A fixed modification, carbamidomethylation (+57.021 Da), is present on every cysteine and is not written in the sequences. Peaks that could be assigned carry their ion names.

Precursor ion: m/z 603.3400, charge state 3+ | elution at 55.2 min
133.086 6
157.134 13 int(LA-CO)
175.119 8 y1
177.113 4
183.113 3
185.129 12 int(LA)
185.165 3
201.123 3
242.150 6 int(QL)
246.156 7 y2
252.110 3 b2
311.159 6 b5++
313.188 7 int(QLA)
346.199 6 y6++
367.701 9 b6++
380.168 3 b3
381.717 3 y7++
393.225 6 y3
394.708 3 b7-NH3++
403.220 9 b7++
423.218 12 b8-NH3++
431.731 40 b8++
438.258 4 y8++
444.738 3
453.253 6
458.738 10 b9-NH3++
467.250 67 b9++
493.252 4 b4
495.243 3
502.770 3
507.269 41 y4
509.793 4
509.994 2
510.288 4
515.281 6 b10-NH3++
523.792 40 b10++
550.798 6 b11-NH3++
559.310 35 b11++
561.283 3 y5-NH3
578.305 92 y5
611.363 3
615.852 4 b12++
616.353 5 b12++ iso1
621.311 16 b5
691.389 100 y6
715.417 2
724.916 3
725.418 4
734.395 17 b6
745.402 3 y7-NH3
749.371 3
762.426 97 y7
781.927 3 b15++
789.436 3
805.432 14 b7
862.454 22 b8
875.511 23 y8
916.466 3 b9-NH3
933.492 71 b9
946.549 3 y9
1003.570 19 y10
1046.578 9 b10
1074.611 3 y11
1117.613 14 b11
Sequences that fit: {"NHQLQLAGALAIANFAR": "90%"}
PTMs: none
Formula: C80H130N26O22
Calculated mass: 1806.9853 Da
Intensity explained: 93%
Taxon: Homo sapiens
Observed mass: 1806.998 Da

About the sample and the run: Biological source: Homo sapiens. Fragmentation = HCD.